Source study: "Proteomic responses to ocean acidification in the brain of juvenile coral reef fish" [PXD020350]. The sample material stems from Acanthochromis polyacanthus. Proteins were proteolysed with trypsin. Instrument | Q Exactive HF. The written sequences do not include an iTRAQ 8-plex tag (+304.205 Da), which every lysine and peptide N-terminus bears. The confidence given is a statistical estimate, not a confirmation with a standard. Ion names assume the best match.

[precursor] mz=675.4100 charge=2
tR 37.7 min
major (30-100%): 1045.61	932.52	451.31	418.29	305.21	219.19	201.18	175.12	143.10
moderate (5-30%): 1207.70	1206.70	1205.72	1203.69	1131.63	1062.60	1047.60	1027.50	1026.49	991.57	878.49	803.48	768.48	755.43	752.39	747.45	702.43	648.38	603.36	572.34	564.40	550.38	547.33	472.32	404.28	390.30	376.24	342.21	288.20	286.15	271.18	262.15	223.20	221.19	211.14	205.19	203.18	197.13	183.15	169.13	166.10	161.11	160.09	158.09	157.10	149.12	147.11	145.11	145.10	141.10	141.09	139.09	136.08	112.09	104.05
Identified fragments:
y(1)+ +R	175.12
y(2)+ +L	288.20
y(4)+ +LA	472.32
y(5)+ +M	603.36
y(6)+ +V	702.43
y(7)+ +T	803.48
y(8)+ +E	932.52
b(1)+ +L	418.29
b(2)+ +E	547.33
b(3)+ +T	648.38
b(4)+ +V	747.45
b(5)+ +M	878.49
b(6)+ +L	991.57
b(7)+ +A	1062.60
y(1)-NH3+	158.09
y(2)-NH3+	271.18
y(3)-NH3+	342.21
a(1)+	390.30
imm(M)	104.05
imm(R-NH3)	112.09
cleaved tag	305.21
Matches:
1) LETVMLALR [0.99]
Modified residues: only the fixed ones | Calculated monoisotopic mass: 1348.8055 Da | Intensity explained: 35% | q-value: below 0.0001 | Organism: Acanthochromis polyacanthus | Measured neutral mass: 1348.805 Da